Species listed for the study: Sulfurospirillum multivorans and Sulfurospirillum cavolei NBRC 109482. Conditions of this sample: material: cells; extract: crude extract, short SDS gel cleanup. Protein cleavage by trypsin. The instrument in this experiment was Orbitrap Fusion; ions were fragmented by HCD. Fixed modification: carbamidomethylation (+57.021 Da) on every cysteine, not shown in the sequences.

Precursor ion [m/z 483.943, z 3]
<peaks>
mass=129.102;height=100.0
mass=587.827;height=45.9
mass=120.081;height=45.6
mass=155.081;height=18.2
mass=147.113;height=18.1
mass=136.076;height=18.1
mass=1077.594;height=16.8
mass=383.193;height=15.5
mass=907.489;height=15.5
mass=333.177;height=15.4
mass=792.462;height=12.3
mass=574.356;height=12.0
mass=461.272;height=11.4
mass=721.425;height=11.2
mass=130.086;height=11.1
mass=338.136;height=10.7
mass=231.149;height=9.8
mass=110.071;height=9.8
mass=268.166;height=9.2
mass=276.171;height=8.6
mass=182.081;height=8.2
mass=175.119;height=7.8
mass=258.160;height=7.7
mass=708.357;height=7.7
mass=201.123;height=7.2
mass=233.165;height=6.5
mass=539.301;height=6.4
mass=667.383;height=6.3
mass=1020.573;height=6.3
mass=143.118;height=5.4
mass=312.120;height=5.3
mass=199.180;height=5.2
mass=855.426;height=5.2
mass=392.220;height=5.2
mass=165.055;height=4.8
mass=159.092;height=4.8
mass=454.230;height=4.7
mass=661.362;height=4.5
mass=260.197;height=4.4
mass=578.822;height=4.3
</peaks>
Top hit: KFPGLDAFLKGEK, 0.99
Calculated mass: 1448.8028 Da
Intensity explained: 67%
Backbone bonds with an ion: 11 of 12
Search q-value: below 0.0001
Protein's organism: Sulfurospirillum multivorans
Measured neutral mass: 1448.807 Da
Annotated peaks: 120.081 [Imm-F], 129.102 [y1-H2O], 130.086 [y1-NH3], 147.113 [y1], 155.081 [internal PG], 258.160 [b2-H2O], 268.166 [internal PGL], 276.171 [b2], 333.177 [y3], 383.193 [internal PGLD], 392.220 [y11^3], 454.230 [internal PGLDA], 461.272 [y4], 539.301 [y10^2], 574.356 [y5], 661.362 [y12^2], 721.425 [y6], 792.462 [y7], 907.489 [y8], 1020.573 [y9], 1077.594 [y10]